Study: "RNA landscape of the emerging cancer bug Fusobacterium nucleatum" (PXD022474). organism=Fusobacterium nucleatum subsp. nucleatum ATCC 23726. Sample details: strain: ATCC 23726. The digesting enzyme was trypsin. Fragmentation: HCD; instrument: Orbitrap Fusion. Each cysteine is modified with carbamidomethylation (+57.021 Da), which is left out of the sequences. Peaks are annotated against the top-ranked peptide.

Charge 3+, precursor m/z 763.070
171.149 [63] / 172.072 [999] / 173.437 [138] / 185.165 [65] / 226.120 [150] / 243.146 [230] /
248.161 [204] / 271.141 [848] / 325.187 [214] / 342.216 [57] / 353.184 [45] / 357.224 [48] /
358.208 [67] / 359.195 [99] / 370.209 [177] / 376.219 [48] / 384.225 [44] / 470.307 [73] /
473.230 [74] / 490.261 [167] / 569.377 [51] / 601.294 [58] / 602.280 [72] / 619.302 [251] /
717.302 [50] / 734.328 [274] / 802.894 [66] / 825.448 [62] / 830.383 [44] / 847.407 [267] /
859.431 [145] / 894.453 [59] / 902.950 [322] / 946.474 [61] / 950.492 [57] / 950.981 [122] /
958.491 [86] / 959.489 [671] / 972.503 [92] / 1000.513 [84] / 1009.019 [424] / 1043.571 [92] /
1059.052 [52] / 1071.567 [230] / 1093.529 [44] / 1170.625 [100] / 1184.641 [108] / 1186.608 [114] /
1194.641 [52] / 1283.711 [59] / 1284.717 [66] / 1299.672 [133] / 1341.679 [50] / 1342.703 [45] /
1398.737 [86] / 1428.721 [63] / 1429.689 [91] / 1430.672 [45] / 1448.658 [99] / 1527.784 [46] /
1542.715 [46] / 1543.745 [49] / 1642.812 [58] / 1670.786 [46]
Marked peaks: [(248.16, "y2"), (376.22, "y3"), (490.26, "y4"), (619.30, "y5"), (734.33, "y6"), (847.41, "y7"), (946.47, "y8"), (1093.53, "y9"), (1448.66, "y12"), (802.89, "y13^2"), (859.43, "y14^2"), (902.95, "y15^2"), (959.49, "y16^2"), (1009.02, "y17^2"), (172.07, "b2"), (271.14, "b3"), (370.21, "b4"), (1194.64, "b11"), (358.21, "y3-H2O"), (359.20, "y3-NH3"), (473.23, "y4-NH3"), (601.29, "y5-H2O"), (602.28, "y5-NH3"), (717.30, "y6-NH3"), (830.38, "y7-NH3"), (1430.67, "y12-H2O"), (894.45, "y15-NH3^2"), (950.49, "y16-H2O^2"), (950.98, "y16-NH3^2"), (1000.51, "y17-NH3^2"), (353.18, "b4-NH3"), (243.15, "a3"), (357.22, "int. SIR"), (470.31, "int. ISIR")]
Peptide matches:
* GNVVISIRPEEFVIDENQTK (0.99)
PTMs: none
Elemental formula: C100H163N27O34
Calculated mass: 2286.1856 Da
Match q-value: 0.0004
Source protein: Fe(3+) ions import ATP-binding protein FbpC (fbpC, Q8RGC8)
Protein positions: 270-289
Protein's organism: Fusobacterium nucleatum
Neutral mass: 2286.188 Da
Order taken from the database: G1-N2, P9-E11, T19-K20